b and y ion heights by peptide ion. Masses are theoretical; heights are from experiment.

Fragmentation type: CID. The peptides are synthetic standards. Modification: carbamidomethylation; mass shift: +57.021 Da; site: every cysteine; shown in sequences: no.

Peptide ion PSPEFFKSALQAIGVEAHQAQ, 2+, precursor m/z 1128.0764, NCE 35
346.172	18	y3
411.187	18	b4
483.231	145	y4
512.265	42	y10 2+
554.268	181	y5
558.256	66	b5
576.294	20	y11 2+
616.819	26	b11 2+
632.836	11	y12 2+
652.338	21	b12 2+
668.354	31	y13 2+
683.311	254	y6
705.324	180	b6
708.880	45	b13 2+
737.390	36	b14 2+
782.379	82	y7
833.419	223	b7
839.401	838	y8
851.446	44	b16 2+
920.451	188	b8
922.986	112	y17 2+
952.485	344	y9
955.494	211	b18 2+
987.508	103	y18 2+
991.488	266	b9
1023.522	568	y10
1036.034	564	y19 2+
1079.550	95	y20 2+
1104.572	388	b10
1151.580	120	y11
1232.631	662	b11
1264.664	254	y12
1303.668	297	b12
1335.702	189	y13
1416.752	999	b13
1422.734	458	y14
1473.774	97	b14
1550.828	204	y15
1572.842	375	b15
1697.897	91	y16
1701.885	195	b16
1772.922	137	b17
1844.965	38	y17
1909.981	68	b18
1974.008	10	y18

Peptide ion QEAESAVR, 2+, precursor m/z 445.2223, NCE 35
175.119	319	y1
258.108	101	b2
274.187	230	y2
281.153	13	y5 2+
316.672	184	y6 2+
329.146	50	b3
345.224	420	y3
381.193	140	y7 2+
432.257	999	y4
458.188	22	b4
545.220	149	b5
561.299	204	y5
632.336	268	y6
715.326	35	b7
761.379	62	y7

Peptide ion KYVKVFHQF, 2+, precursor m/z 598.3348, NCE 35
260.168	2	b4 2+
289.640	1	y4 2+
292.166	59	b2
294.145	93	y2
339.174	2	y5 2+
383.237	2	b6 2+
391.234	114	b3
403.221	26	y6 2+
431.204	162	y3
451.766	80	b7 2+
452.756	35	y7 2+
515.795	999	b8 2+
519.329	105	b4
534.287	450	y8 2+
578.272	233	y4
618.397	112	b5
677.341	166	y5
765.466	106	b6
805.436	256	y6
902.525	515	b7
904.504	330	y7
1030.583	8	b8
1067.567	321	y8